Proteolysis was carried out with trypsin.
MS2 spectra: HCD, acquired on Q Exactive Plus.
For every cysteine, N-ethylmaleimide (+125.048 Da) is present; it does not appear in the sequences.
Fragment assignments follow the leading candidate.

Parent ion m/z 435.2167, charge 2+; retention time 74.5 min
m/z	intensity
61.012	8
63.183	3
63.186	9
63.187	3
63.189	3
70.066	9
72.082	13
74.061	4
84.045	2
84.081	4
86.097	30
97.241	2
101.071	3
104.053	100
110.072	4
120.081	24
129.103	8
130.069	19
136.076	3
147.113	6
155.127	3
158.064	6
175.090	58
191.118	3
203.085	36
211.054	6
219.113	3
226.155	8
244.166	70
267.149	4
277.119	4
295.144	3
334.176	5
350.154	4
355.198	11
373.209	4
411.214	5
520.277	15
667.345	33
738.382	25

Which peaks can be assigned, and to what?
147.11 → y1
244.17 → y2
373.21 → y3
520.28 → y4
667.35 → y5
334.18 → y5(2+)
738.38 → y6
203.09 → b2
350.15 → b3
129.10 → y1-H2O
226.16 → y2-H2O
355.20 → y3-H2O
175.09 → a2
191.12 → internal-AF-CO
219.11 → internal-AF
267.15 → internal-FF-CO
277.12 → internal-FE
295.14 → internal-FF
70.07 → imm. P
84.05 → imm. E-H2O
84.08 → imm. K-NH3
104.05 → imm. M
120.08 → imm. F

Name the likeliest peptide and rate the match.
#1 MAFFEPK - confident, 99%

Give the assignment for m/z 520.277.
What appears at m/z 520.277 is y4, namely the last 4 residues (FEPK), charge 1+.

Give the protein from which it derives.
RE15281p (Papss-RD, C9QP52), residues 660 to 666; number of other genes with the same peptide: 1.

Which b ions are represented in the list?
b2 and b3.

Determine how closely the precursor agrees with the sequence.
theoretical_mz=435.2149; error=+4.1 ppm.